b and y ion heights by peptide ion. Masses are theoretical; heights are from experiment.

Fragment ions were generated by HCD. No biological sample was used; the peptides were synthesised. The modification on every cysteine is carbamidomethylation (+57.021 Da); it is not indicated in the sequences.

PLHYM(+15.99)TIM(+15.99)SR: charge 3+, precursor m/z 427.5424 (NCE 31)
174.605 | 1 "b3++"
175.119 | 18 "y1"
205.097 | 1 "y3++"
211.144 | 5 "b2"
256.137 | 13 "b4++"
261.639 | 7 "y4++"
262.151 | 29 "y2"
312.163 | 3 "y5++"
329.655 | 33 "b5++"
348.203 | 54 "b3"
380.178 | 9 "b6++"
385.680 | 1 "y6++"
409.186 | 100 "y3"
467.212 | 1 "y7++"
511.266 | 27 "b4"
522.270 | 40 "y4"
535.742 | 11 "y8++"
592.284 | 7 "y9++"
623.318 | 39 "y5"
658.302 | 12 "b5"
759.349 | 18 "b6"
770.354 | 6 "y6"
933.417 | 9 "y7"

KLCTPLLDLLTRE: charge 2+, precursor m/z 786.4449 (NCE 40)
148.060 | 5 "y1"
242.186 | 13 "b2"
304.162 | 6 "y2"
402.217 | 8 "b3"
405.209 | 8 "y3"
503.265 | 7 "b4"
518.293 | 9 "y4"
535.316 | 5 "y9++"
631.377 | 77 "y5"
713.401 | 2 "b6"
746.404 | 21 "y6"
859.488 | 20 "y7"
972.572 | 13 "y8"
1054.597 | 1 "b9"
1069.625 | 100 "y9"
1170.673 | 21 "y10"
1330.703 | 26 "y11"
1443.788 | 6 "y12"

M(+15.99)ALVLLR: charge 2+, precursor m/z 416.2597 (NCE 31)
175.119 | 37 "y1"
219.080 | 43 "b2"
288.203 | 20 "y2"
332.164 | 33 "b3"
401.287 | 54 "y3"
500.355 | 100 "y4"
613.440 | 90 "y5"
684.477 | 39 "y6"

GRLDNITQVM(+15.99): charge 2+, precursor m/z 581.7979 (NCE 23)
166.053 | 80 "y1"
214.130 | 2 "b2"
265.122 | 79 "y2"
327.214 | 1 "b3"
335.188 | 1 "b6++"
385.711 | 4 "b7++"
393.180 | 16 "y3"
442.241 | 4 "b4"
449.741 | 14 "b8++"
494.228 | 29 "y4"
499.275 | 26 "b9++"
556.284 | 6 "b5"
607.312 | 2 "y5"
669.368 | 48 "b6"
721.355 | 1 "y6"
770.416 | 33 "b7"
836.382 | 1 "y7"
898.474 | 100 "b8"
949.466 | 1 "y8"
997.543 | 89 "b9"

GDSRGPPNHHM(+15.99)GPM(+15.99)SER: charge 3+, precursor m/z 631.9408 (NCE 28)
175.119 | 35 "y1"
416.189 | 12 "b4"
459.712 | 10 "b9++"
488.702 | 100 "y8++"
528.242 | 80 "b10++"
557.232 | 37 "y9++"
601.760 | 77 "b11++"
692.303 | 46 "y6"
781.359 | 32 "b8"
839.339 | 38 "y7"
860.352 | 28 "b16++"
918.418 | 79 "b9"
976.398 | 14 "y8"

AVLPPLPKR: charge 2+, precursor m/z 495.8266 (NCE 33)
171.113 | 36 "b2"
175.119 | 13 "y1"
284.197 | 5 "b3"
305.705 | 11 "y5++"
354.232 | 99 "y6++"
400.267 | 8 "y3"
410.774 | 5 "y7++"
513.351 | 2 "y4"
610.404 | 52 "y5"
707.456 | 100 "y6"
820.540 | 11 "y7"